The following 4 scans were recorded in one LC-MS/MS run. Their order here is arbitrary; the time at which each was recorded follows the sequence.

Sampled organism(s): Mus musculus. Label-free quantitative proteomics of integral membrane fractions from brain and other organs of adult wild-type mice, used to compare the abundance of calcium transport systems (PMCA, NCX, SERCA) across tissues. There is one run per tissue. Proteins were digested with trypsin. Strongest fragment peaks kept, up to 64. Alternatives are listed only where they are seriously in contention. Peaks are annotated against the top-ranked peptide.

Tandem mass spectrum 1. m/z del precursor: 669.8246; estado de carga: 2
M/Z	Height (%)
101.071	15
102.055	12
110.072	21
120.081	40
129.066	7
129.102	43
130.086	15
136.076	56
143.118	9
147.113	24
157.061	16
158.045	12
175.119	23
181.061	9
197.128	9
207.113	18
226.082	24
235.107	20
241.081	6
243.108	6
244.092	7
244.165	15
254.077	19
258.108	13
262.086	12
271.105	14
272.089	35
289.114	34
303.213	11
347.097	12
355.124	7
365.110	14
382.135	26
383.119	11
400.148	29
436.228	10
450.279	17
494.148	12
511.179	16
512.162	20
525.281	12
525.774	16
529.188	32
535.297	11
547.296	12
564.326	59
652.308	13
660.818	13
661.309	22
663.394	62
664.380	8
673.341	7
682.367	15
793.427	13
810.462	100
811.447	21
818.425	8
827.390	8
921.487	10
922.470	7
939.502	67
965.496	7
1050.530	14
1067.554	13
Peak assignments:
- y1, 147.11
- y2, 303.21
- y3, 450.28
- y4, 564.33
- y5, 663.39
- y6, 810.46
- y7, 939.50
- y8, 1067.55
- b1, 158.05
- b2, 272.09
- b3, 400.15
- b4, 529.19
- y1-H2O, 129.10
- y1-NH3, 130.09
- y4-NH3, 547.30
- y6-NH3, 793.43
- y7-H2O, 921.49
- y7-NH3, 922.47
- y8-NH3, 1050.53
- y8-H2O^2, 525.28
- y8-NH3^2, 525.77
- b2-H2O, 254.08
- b3-H2O, 382.14
- b3-NH3, 383.12
- b4-H2O, 511.18
- b4-NH3, 512.16
- a2, 244.09
- prec-H2O^2, 660.82
- prec-NH3^2, 661.31
- internal NQ, 243.11
- internal QE, 258.11
- Imm-Q, 101.07
- Imm-E, 102.06
- Imm-F, 120.08
Interpretation: [+27.9949]-ENQEFVNFRK (0.85); or another sequence or form (0.15)
Recorded at 75.0 min

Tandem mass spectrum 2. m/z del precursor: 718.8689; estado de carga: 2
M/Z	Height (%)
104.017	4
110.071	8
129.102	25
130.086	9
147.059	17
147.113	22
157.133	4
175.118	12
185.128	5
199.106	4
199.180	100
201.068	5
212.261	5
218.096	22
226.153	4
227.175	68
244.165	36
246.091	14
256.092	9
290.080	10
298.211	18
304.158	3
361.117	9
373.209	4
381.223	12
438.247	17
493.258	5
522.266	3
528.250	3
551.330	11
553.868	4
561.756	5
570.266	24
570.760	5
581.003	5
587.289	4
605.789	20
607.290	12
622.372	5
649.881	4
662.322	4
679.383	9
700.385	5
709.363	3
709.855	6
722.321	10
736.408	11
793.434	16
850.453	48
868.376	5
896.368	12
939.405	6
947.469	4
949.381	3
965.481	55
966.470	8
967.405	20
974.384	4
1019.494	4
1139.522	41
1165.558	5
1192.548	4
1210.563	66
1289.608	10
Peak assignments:
- y1, 147.11
- y2, 244.17
- y3, 381.22
- y4, 438.25
- y5, 551.33
- y6, 622.37
- y7, 679.38
- y8, 736.41
- y9, 793.43
- y10, 850.45
- y11, 965.48
- y12, 1139.52
- y12^2, 570.27
- y13, 1210.56
- y13^2, 605.79
- y14^2, 662.32
- b2, 227.18
- b3, 298.21
- b5, 587.29
- y1-H2O, 129.10
- y1-NH3, 130.09
- y2-H2O, 226.15
- y11-H2O, 947.47
- y12-NH3^2, 561.76
- y13-H2O, 1192.55
- a2, 199.18
- prec-H2O^2, 709.86
- internal IA-CO, 157.13
- internal IA, 185.13
- internal AC[+71.0371]-CO, 218.10
- internal AC[+71.0371], 246.09
- internal C[+71.0371]D, 290.08
- internal AC[+71.0371]D, 361.12
- Imm-H, 110.07
Interpretation: IIAC[+71.0371]DGGGGALGHPK (0.90)
Recorded at 48.3 min

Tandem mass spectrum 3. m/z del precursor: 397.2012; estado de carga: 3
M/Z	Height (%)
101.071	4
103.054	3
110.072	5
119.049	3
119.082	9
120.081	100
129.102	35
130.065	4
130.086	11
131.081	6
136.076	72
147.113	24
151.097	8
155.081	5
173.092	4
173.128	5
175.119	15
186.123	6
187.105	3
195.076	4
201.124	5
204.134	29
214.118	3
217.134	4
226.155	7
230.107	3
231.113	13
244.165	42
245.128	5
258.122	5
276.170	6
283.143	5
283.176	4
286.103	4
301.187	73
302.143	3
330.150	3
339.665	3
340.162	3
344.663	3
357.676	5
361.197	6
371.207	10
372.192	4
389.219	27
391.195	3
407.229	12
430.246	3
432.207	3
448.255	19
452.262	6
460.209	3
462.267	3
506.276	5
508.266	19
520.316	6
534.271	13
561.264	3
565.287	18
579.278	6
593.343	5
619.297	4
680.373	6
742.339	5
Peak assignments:
- y1, 147.11
- y2, 204.13
- y3, 301.19
- y3^2, 151.10
- y4, 448.26
- b2, 276.17
- b3, 391.20
- b5, 579.28
- b6, 742.34
- y1-H2O, 129.10
- y1-NH3, 130.09
- y2-H2O, 186.12
- y2-NH3, 187.11
- y3-H2O, 283.18
- y4-H2O, 430.25
- b5-H2O, 561.26
- internal PG, 155.08
- internal FP-CO, 217.13
- internal FP, 245.13
- internal KN[+0.9840]ST, 432.21
- Imm-F, 120.08
- Imm-Y, 136.08
Interpretation: FKN[+0.9840]STYFPGK (0.98)
Recorded at 61.4 min

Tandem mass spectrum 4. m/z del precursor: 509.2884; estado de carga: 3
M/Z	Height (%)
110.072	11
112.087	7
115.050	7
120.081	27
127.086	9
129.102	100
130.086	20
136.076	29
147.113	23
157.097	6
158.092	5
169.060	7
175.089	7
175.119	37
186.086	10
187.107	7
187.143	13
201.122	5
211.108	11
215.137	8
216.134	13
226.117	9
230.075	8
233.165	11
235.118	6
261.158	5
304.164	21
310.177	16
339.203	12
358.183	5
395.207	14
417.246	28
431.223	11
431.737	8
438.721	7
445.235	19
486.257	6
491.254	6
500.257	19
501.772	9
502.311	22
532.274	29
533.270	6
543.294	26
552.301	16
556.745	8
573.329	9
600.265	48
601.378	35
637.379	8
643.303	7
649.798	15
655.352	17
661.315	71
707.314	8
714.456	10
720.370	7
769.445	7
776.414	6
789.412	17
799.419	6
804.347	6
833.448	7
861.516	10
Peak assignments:
- y1, 147.11
- y2, 310.18
- b3, 358.18
- b6, 655.35
- b8^2, 445.24
- b9^2, 501.77
- b10^2, 552.30
- y1-H2O, 129.10
- y1-NH3, 130.09
- b10-H2O^2, 543.29
- Imm-H, 110.07
- Imm-R-NH3, 112.09
- Imm-Y, 136.08
Interpretation: SNRPLSPHLTIYK (0.99)
Recorded at 54.6 min